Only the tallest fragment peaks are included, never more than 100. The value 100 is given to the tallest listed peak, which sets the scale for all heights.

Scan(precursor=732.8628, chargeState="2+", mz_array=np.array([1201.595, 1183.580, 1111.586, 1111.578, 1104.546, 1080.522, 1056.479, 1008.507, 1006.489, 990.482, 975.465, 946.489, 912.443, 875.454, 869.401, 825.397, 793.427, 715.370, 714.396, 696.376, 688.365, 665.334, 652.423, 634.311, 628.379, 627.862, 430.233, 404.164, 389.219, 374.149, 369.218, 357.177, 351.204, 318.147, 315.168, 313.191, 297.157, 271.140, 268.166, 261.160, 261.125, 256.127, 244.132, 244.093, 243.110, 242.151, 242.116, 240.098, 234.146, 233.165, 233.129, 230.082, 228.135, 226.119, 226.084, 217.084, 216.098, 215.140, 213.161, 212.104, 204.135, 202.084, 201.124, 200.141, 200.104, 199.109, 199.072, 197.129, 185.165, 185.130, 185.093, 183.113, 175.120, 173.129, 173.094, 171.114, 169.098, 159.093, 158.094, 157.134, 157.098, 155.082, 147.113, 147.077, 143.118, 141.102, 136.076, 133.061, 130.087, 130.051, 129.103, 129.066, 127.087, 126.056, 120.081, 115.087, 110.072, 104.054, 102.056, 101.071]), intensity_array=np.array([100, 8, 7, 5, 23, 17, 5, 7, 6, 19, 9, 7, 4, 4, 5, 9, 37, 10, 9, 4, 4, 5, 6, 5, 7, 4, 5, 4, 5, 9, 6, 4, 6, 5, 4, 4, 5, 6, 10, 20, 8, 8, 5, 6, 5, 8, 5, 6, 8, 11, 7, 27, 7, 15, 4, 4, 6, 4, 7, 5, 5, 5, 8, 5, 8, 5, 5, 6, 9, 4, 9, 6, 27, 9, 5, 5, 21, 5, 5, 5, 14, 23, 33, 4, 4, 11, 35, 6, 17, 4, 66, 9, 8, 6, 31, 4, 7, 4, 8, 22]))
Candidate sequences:
#1 SPGNTSQPPAFFSK: almost certain, 99%
Mods: none | Monoisotopic mass: 1463.7045 Da | Mass error: +4.5 ppm | Cleavages seen: 7 of 13 | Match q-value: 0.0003 | Species: Homo sapiens | Measured neutral mass: 1463.711 Da | Order taken from the database: S1-P2, N4-T5, S6-Q7, P9-F12
Ions assigned: 101.071 = imm. Q, 120.081 = imm. F, 129.103 = y1-H2O, 130.087 = y1-NH3, 147.113 = y1, 157.098 = a2, 185.093 = b2, 234.146 = y2, 242.116 = b3, 696.376 = y6, 793.427 = y7, 1008.507 = y9

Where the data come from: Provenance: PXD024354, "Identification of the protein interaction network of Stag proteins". This one is from Homo sapiens. Proteolysis: trypsin. The instrument used was Q Exactive. These are deconvoluted peaks, so an ion of higher charge, the precursor included, can appear at its 1+ m/z.